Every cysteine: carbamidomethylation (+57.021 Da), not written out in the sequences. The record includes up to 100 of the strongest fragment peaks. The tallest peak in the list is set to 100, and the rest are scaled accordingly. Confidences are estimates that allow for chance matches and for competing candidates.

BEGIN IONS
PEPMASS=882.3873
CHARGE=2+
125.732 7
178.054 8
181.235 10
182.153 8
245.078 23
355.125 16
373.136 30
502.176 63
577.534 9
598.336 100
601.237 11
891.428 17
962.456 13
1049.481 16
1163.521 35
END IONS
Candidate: (fo)-SEQEVNSASNANAGTEK
Probability: 20%
Other possibilities: S(fo)EQEVNSASNANAGTEK - 15%
The site of the modification is ambiguous.
Interpreted peaks for the first candidate: 891.428 = y9, 962.456 = y10, 1049.481 = y11, 1163.521 = y12, 245.078 = b2, 373.136 = b3, 502.176 = b4, 601.237 = b5, 355.125 = b3-H2O

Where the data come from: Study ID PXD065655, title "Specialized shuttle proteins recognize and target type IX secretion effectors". The sample material stems from Flavobacterium johnsoniae. Sample conditions: strain: CJ1827 (streptomycin-resistant derivative of ATCC 17061); material: cell lysate; medium: Casitone Yeast Extract (CYE); extract: anti-GFP co-immunoprecipitation after DSSO cross-linking. Proteins were proteolysed with trypsin. MS/MS acquired on Q Exactive Plus. Fragments with a clear isotope pattern were recalculated as singly charged ions.